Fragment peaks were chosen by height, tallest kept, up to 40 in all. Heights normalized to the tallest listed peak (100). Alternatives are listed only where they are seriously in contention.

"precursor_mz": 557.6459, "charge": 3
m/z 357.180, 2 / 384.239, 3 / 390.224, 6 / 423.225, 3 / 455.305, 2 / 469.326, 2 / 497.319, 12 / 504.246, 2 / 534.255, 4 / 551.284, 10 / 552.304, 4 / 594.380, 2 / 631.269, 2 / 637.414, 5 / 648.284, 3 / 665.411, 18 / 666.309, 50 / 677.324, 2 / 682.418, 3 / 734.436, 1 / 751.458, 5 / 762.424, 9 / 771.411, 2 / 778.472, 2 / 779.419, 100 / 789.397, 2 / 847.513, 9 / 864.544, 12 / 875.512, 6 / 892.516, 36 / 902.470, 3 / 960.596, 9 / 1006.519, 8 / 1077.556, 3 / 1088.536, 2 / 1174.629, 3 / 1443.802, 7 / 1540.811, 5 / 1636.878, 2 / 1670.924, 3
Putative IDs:
1. INRLPANLLDQFEK (99%)
Modified residues: none
Elemental formula: C75H123N21O22
Precursor mass error: +0.4 ppm
Matched intensity: 73%
Bonds covered: 10 of 13
Source protein: Disks large-associated protein 4 (Dlgap4, B1AZP2)
Order not fixed by the main ion series: F12-K14
Fragment ions:
m/z 357.180, 2 [int. LDQ] / 384.239, 3 [b3] / 390.224, 6 [b7(2+)] / 423.225, 3 [y3] / 455.305, 2 [unassigned] / 469.326, 2 [a4] / 497.319, 12 [b4] / 504.246, 2 [int. LDQF] / 534.255, 4 [y4-NH3] / 551.284, 10 [y4] / 552.304, 4 [b10-NH3(2+)] / 594.380, 2 [b5] / 631.269, 2 [unassigned] / 637.414, 5 [a6] / 648.284, 3 [unassigned] / 665.411, 18 [b6] / 666.309, 50 [y5] / 677.324, 2 [unassigned] / 682.418, 3 [unassigned] / 734.436, 1 [unassigned] / 751.458, 5 [unassigned] / 762.424, 9 [b7-NH3] / 771.411, 2 [unassigned] / 778.472, 2 [unassigned] / 779.419, 100 [y13(2+)] / 789.397, 2 [unassigned] / 847.513, 9 [unassigned] / 864.544, 12 [unassigned] / 875.512, 6 [b8-NH3] / 892.516, 36 [unassigned] / 902.470, 3 [unassigned] / 960.596, 9 [unassigned] / 1006.519, 8 [y8] / 1077.556, 3 [y9] / 1088.536, 2 [unassigned] / 1174.629, 3 [y10] / 1443.802, 7 [y12] / 1540.811, 5 [y13-NH3] / 1636.878, 2 [unassigned] / 1670.924, 3 [parent]

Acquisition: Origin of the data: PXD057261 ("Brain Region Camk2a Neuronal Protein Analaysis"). Sample species: Mus musculus. Sample conditions: extract: BONCAT-labelled protein enrichment (DBCO beads). Digestion: trypsin. The mass spectrometer was timsTOF Pro.